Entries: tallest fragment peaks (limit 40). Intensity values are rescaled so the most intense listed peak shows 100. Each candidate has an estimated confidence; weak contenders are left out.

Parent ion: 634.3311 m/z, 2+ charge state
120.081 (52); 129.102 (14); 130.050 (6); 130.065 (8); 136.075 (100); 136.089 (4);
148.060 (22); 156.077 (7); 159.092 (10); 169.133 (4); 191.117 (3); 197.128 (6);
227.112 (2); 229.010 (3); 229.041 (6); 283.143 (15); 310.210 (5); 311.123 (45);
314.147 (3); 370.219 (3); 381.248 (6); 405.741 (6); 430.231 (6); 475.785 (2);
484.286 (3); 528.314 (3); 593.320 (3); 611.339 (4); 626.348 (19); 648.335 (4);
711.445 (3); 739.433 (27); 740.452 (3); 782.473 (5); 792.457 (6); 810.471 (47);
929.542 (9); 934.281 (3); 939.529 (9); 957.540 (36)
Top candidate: KATEPVIAFYE
P(correct): 99%
Alternatives: none found
Formula: C60H90N12O18
Backbone bonds with an ion: 6 of 10
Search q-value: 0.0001
From protein: Adenylate kinase isoenzyme 1 (AK1, P00568)
Position in protein: 155-165
Organism: Homo sapiens
Order not shown by the fragments: K1-E4, P5-V6
Annotated peaks:
m/z 120.08: Imm-F
m/z 130.05: y1-H2O
m/z 136.08: Imm-Y
m/z 148.06: y1
m/z 169.13: int. PV-CO
m/z 197.13: int. PV
m/z 310.21: int. PVI
m/z 311.12: y2
m/z 370.22: b7²⁺
m/z 381.25: int. PVIA
m/z 405.74: b8²⁺
m/z 430.23: b4
m/z 528.31: int. PVIAF
m/z 626.35: b6
m/z 739.43: b7
m/z 782.47: a8
m/z 792.46: b8-H2O
m/z 810.47: b8
m/z 929.54: a9
m/z 939.53: b9-H2O
m/z 957.54: b9

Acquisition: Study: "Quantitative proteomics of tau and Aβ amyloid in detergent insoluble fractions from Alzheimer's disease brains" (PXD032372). This one is from Homo sapiens. Sample details: material: frontal cortex; clinical group: Alzheimer's disease. Peptides were generated by digestion with Lys-N. Setup: Orbitrap Eclipse, HCD.